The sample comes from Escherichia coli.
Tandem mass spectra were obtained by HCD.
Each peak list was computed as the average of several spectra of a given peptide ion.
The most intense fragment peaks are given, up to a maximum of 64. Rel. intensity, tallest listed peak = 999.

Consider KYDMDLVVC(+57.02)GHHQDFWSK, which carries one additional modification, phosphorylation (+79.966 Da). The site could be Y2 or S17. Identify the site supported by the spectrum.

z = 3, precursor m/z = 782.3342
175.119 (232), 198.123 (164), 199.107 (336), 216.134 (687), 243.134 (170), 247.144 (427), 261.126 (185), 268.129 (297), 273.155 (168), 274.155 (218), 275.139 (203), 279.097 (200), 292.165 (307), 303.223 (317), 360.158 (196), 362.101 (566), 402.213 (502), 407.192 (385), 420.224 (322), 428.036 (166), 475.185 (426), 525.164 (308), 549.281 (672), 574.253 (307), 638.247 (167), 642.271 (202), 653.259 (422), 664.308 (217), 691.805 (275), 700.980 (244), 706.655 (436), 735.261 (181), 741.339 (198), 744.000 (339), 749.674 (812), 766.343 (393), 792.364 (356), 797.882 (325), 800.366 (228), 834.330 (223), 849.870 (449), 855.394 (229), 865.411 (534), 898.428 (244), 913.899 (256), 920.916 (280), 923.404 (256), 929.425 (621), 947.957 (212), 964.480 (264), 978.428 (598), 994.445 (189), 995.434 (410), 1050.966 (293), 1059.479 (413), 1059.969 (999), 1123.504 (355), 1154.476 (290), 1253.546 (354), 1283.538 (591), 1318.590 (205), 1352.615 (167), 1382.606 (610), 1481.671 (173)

Localization to S17 is in line with b5 at 653.259, b14^2 at 849.870 and b7 at 865.411; localization to Y2 is not. Site assignment: S17 (KYDMDLVVC(+57.02)GHHQDFWS(+79.97)K).

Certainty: 99%
Ions assigned:
ion	m/z
y2-H3PO4	216.134
b2-H2O	274.155
b2-NH3	275.139
int(YD)	279.097
b2	292.165
int(MDL)	360.158
int(DMD)	362.101
y3-H3PO4	402.213
b3	407.192
int(DMDL)	475.185
int(YDMD)	525.164
y4-H3PO4	549.281
y10-H3PO4^2	642.271
b5	653.259
y5-H3PO4	664.308
y11-H3PO4^2	691.805
y12-H3PO4^2	741.339
prec-H3PO4^3	749.674
b6	766.343
b13^2	792.364
y13-H3PO4^2	797.882
b14^2	849.870
y14-H3PO4^2	855.394
b7	865.411
y15-H3PO4^2	920.916
b15^2	923.404
y7-H3PO4	929.425
b8	964.480
y16-H3PO4^2	978.428
y17-H3PO4^2	1059.969
y9-H3PO4	1123.504
y10-H3PO4	1283.538
b11	1318.590
y11-H3PO4	1382.606
y12-H3PO4	1481.671